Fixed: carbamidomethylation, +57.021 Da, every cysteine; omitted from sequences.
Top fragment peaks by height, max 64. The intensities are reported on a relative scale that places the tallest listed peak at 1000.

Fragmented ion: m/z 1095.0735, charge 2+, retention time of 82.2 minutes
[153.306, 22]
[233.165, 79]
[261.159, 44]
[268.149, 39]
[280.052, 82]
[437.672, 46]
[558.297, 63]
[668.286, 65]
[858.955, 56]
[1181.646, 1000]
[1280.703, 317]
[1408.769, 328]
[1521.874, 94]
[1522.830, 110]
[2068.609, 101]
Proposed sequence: FIEDYLQVPIQWVGTGPAR (90%)
Mods: none
Molecular formula: C103H153N25O28
Theoretical neutral mass: 2188.1317 Da
Mass error: +0.3 ppm
Bonds covered: 6 of 18
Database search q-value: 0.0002
Protein match: Adenylosuccinate synthetase (ADE12, P0CH96)
Position in protein: 402-420
Observed mass: 2188.132 Da
Residues whose order the peaks leave open: F1-I2, E3-Y5, P9-V13, G14-R19
Peak assignments: 558.30 (y6), 1181.65 (y11), 1280.70 (y12), 1408.77 (y13), 1521.87 (y14), 261.16 (b2), 668.29 (b5), 233.17 (a2)

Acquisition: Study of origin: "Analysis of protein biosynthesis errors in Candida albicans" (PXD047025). Source species: Candida albicans. Conditions of this sample: strain: T0; genotype: wild type; material: cells; medium: YPD; time: exponential phase (OD 1.0-1.5). Proteins were cut into peptides with trypsin. The mass spectrometer used for acquisition was Q Exactive.